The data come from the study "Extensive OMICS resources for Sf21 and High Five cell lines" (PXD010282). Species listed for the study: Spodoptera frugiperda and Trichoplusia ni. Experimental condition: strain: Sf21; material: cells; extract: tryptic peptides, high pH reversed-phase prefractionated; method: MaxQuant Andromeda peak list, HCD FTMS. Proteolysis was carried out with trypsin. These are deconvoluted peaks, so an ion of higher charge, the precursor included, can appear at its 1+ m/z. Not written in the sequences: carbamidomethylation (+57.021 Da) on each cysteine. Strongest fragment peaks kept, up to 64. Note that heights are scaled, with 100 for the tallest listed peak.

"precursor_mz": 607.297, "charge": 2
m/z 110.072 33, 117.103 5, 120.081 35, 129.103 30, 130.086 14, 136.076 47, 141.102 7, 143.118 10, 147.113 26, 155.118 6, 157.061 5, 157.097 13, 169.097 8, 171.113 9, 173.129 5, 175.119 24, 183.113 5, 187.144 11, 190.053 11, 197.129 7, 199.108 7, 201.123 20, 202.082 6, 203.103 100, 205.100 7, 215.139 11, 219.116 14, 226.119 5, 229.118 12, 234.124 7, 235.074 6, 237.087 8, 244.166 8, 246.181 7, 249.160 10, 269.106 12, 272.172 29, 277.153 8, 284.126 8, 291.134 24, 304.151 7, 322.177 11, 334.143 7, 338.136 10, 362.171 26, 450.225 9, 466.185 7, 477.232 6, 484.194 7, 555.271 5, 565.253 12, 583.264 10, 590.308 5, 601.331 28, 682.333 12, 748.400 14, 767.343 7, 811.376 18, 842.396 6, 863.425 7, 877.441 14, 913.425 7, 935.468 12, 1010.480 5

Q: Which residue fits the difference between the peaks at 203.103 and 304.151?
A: Observed difference: 101.048. Matching residue: threonine (T). Residue mass: 101.048.

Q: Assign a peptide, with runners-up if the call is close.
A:
* HMNTVVEVTPS 99%

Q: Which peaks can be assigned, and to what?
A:
mz,ion
110.072,Imm-H
203.103,y2
269.106,b2
304.151,y3
466.185,b4-H2O
484.194,b4
555.271,a5
565.253,b5-H2O
583.264,b5
682.333,b6
811.376,b7

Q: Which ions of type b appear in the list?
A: b2, b4, b5, b6 and b7.

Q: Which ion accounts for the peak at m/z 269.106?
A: m/z 269.106 is due to b2, that is, the first 2 residues (HM), charge 1+.

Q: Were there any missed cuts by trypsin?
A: The peptide contains none.

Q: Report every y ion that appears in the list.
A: y2 and y3.